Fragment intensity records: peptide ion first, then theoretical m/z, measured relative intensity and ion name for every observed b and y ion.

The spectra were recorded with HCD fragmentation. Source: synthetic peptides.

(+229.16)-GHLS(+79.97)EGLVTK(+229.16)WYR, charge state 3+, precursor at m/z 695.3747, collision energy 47
424.251 [100] (b2)
175.119 [72] (y1)
287.192 [60] (b1)
537.335 [19] (b3)
338.182 [18] (y2)
524.262 [16] (y3)
212.629 [8] (b2++)
982.567 [7] (y5)
626.374 [6] (y8++)
1081.636 [5] (y6)
1251.741 [5] (y8)
491.787 [4] (y5++)
881.519 [4] (y4)
541.321 [3] (y6++)
269.171 [2] (b3++)
441.263 [2] (y4++)
445.702 [2] (b6++)
690.896 [2] (y9++)
1380.784 [2] (y9)
1194.720 [1] (y7)

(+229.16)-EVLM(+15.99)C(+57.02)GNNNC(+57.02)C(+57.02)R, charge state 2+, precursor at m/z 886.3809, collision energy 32
359.213 [100] (b1)
458.281 [89] (b2)
571.365 [61] (b3)
1054.361 [40] (y8)
894.331 [36] (y7)
175.119 [33] (y1)
1314.481 [22] (y10)
1413.549 [18] (y11)
718.401 [17] (b4)
1201.396 [17] (y9)
837.309 [13] (y6)
495.180 [11] (y3)
609.223 [10] (y4)
723.266 [6] (y5)

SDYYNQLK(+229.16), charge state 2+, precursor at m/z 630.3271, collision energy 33
376.276 [100] (y1)
489.360 [79] (y2)
731.461 [52] (y4)
366.130 [44] (b3)
617.418 [36] (y3)
894.525 [12] (y5)
203.066 [10] (b2)
529.193 [4] (b4)
366.234 [3] (y4++)
643.236 [3] (b5)
771.294 [3] (b6)
447.766 [1] (y5++)
1057.588 [1] (y6)

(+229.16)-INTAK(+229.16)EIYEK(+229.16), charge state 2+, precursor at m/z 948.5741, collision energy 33
376.276 [100] (y1)
343.254 [71] (b1)
668.382 [60] (y3)
777.451 [49] (y9++)
781.466 [46] (y4)
1115.682 [45] (b6)
760.940 [43] (b9++)
910.508 [40] (y5)
986.640 [40] (b5)
505.318 [39] (y2)
558.345 [37] (b3)
457.297 [35] (b2)
1228.767 [35] (b7)
1520.872 [35] (b9)
720.429 [30] (y8++)
1553.894 [30] (y9)
1391.830 [23] (b8)
614.887 [22] (b7++)
629.382 [22] (b4)
1267.766 [21] (y6)
669.905 [20] (y7++)
696.419 [19] (b8++)
1439.851 [19] (y8)
1338.803 [12] (y7)
634.387 [10] (y6++)

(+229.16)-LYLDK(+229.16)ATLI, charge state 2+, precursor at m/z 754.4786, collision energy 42
343.254 [100] (b1)
734.429 [88] (b4)
506.318 [60] (b2)
774.529 [38] (y5)
581.865 [34] (b6++)
632.389 [29] (b7++)
546.347 [27] (b5++)
619.402 [26] (b3)
889.556 [15] (y6)
1165.703 [13] (y8)
1002.640 [9] (y7)
688.931 [7] (b8++)
245.186 [2] (y2)

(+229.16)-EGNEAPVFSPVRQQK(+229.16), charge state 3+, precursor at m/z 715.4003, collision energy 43
659.320 [100] (b4)
730.357 [95] (b5)
376.276 [50] (y1)
530.277 [44] (b3)
359.213 [42] (b1)
504.334 [22] (y2)
926.478 [21] (b7)
416.234 [17] (b2)
707.922 [15] (y10++)
827.410 [13] (b6)
1414.837 [12] (y10)
492.811 [8] (y6++)
893.494 [8] (y14++)
984.615 [8] (y6)
743.441 [7] (y11++)
1071.647 [6] (y7)
1073.547 [6] (b8)
1218.716 [6] (y8)
1160.578 [4] (b9)
1317.784 [3] (y9)

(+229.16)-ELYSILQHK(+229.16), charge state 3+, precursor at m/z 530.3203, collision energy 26
513.335 [100] (y2)
835.476 [81] (b5)
376.276 [56] (y1)
257.171 [55] (y2++)
948.560 [43] (b6)
722.392 [41] (b4)
641.393 [34] (y3)
377.742 [30] (y4++)
1076.619 [27] (b7)
607.343 [20] (b8++)
321.200 [16] (y3++)
754.477 [12] (y4)
635.360 [9] (b3)
434.284 [5] (y5++)
472.297 [3] (b2)
615.874 [3] (y8++)

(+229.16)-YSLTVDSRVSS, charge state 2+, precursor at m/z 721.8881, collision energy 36
535.283 [100] (y5)
908.493 [36] (b6)
393.234 [30] (b1)
694.397 [27] (b4)
480.266 [24] (b2)
1050.543 [19] (y10)
593.350 [18] (b3)
995.525 [13] (b7)
850.427 [9] (y8)
793.466 [8] (b5)
963.511 [7] (y9)
749.379 [5] (y7)
650.310 [4] (y6)
448.251 [3] (y4)

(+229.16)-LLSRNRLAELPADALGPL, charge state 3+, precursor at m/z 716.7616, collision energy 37
839.994 [100] (b13++)
229.155 [91] (y2)
875.512 [31] (b14++)
286.176 [29] (y3)
960.565 [25] (b16++)
641.893 [15] (b9++)
932.054 [14] (b15++)
698.435 [6] (b10++)
782.480 [6] (b12++)
343.254 [3] (b1)
866.498 [3] (y9)
132.102 [2] (y1)
456.338 [2] (b2)
485.311 [2] (b6++)
577.372 [2] (b8++)
699.471 [2] (b4)
746.962 [1] (b11++)

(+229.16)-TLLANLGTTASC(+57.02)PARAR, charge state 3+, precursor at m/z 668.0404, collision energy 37
742.466 [100] (b5)
557.386 [82] (b3)
628.423 [73] (b4)
444.302 [63] (b2)
331.218 [35] (b1)
175.119 [31] (y1)
570.347 [15] (y5)
912.572 [15] (b7)
855.550 [14] (b6)
1147.564 [12] (y11)
285.677 [10] (y5++)
817.410 [10] (y7)
246.156 [9] (y2)
574.285 [9] (y11++)
444.727 [8] (y8++)
888.447 [8] (y8)
723.368 [7] (y14++)
836.452 [7] (y16++)
989.495 [7] (y9)
495.251 [6] (y9++)
779.910 [6] (y15++)
365.693 [5] (y6++)
630.828 [5] (y12++)
914.501 [5] (b16++)
545.775 [4] (y10++)
687.849 [4] (y13++)
730.378 [4] (y6)
1013.619 [4] (b8)
402.257 [3] (y3)
409.208 [3] (y7++)
878.982 [3] (b15++)
1090.542 [3] (y10)
1445.728 [3] (y14)
473.294 [2] (y4)
1260.648 [2] (y12)
1374.691 [2] (y13)

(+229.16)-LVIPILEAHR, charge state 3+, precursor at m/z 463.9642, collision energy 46
442.323 [100] (b2)
343.254 [71] (b1)
555.407 [55] (b3)
175.119 [29] (y1)
383.215 [16] (y3)
625.342 [16] (y5)
512.258 [12] (y4)
312.178 [5] (y2)
738.426 [3] (y6)
835.478 [2] (y7)
156.593 [1] (y2++)
652.460 [1] (b4)
765.544 [1] (b5)

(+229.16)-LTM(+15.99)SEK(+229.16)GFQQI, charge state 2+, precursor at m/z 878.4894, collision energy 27
812.942 [100] (b10++)
748.913 [54] (b9++)
343.254 [37] (b1)
582.839 [19] (b6++)
684.883 [18] (b8++)
807.412 [13] (b5)
949.567 [13] (y6)
444.302 [12] (b2)
1413.724 [12] (y10)
611.349 [8] (b7++)
591.337 [7] (b3)
1165.641 [7] (y8)
260.160 [5] (y2)
1078.609 [5] (y7)
1368.760 [5] (b8)
388.219 [4] (y3)
1312.677 [4] (y9)

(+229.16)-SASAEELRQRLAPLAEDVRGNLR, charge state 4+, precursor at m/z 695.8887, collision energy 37
357.722 [100] (y6++)
175.119 [9] (y1)
1034.055 [8] (b17++)
415.236 [5] (y7++)
659.720 [5] (y17+++)
459.267 [4] (y4)
675.351 [4] (b5)
689.706 [4] (b17+++)
804.394 [4] (b6)
869.479 [3] (b22+++)
317.202 [2] (b1)
546.308 [2] (b4)
308.188 [1] (y5++)
388.239 [1] (b2)
475.271 [1] (b3)
537.293 [1] (b8++)
620.344 [1] (y11++)
679.373 [1] (b10++)
702.735 [1] (y18+++)
712.404 [1] (y13++)
714.437 [1] (y6)
854.484 [1] (y15++)
976.542 [1] (b16++)

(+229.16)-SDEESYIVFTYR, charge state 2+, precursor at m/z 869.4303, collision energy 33
432.229 [100] (b2)
175.119 [83] (y1)
940.410 [72] (b6)
1053.494 [53] (b7)
777.346 [36] (b5)
690.314 [33] (b4)
1152.562 [32] (b8)
561.272 [30] (b3)
317.202 [29] (b1)
1048.546 [23] (y8)
1306.631 [23] (y10)
338.182 [17] (y2)
586.298 [17] (y4)
685.367 [17] (y5)
439.230 [16] (y3)
1177.589 [13] (y9)
798.451 [11] (y6)
1299.631 [9] (b9)
961.514 [8] (y7)
1421.658 [8] (y11)
1400.678 [2] (b10)